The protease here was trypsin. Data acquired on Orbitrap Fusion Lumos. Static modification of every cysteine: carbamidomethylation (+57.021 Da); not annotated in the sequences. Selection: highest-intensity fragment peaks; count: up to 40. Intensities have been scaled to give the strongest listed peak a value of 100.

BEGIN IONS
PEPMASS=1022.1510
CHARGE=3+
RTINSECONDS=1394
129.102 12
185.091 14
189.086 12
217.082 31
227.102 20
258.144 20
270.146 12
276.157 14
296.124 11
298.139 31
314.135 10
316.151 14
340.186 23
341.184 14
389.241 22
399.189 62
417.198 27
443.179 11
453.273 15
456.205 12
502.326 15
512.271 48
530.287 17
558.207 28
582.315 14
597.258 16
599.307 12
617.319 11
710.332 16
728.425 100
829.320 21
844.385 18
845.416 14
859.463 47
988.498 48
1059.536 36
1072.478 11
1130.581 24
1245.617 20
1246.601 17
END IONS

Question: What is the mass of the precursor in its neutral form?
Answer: Mass (neutral) 3063.431 Da, computed as (m/z − 1.00728) × 3.

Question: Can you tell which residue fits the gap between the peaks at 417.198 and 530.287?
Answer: The step is 113.089; leucine or isoleucine (L/I) has residue mass 113.084 and matches it.

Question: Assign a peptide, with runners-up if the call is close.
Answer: DTVTISEVSASISSPSEEDAAEMPELLEK - very strong

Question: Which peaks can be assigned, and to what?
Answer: 129.102 y1-H2O; 185.091 int. SP; 189.086 a2; 217.082 b2; 227.102 int. PE; 258.144 y2-H2O; 276.157 y2; 296.124 int. PSE-H2O; 298.139 b3-H2O; 314.135 int. PSE; 316.151 b3; 340.186 int. PEL; 389.241 y3; 399.189 b4-H2O; 417.198 b4; 443.179 int. PSEE; 453.273 int. PELL; 502.326 y4; 512.271 b5-H2O; 530.287 b5; 558.207 int. PSEED; 582.315 int. PELLE; 599.307 b6-H2O; 617.319 b6; 728.425 y6; 844.385 y15++; 845.416 b8; 859.463 y7; 988.498 y8; 1059.536 y9; 1130.581 y10; 1245.617 y11

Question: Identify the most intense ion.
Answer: m/z 728.425 is identified as y6, representing the last 6 residues (PELLEK), charge 1+.

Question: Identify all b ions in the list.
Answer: b2, b3, b4, b5, b6 and b8.

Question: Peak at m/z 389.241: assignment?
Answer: Identity of m/z 389.241: y3 - the last 3 residues (LEK), charge 1+.

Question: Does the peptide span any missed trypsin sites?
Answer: No.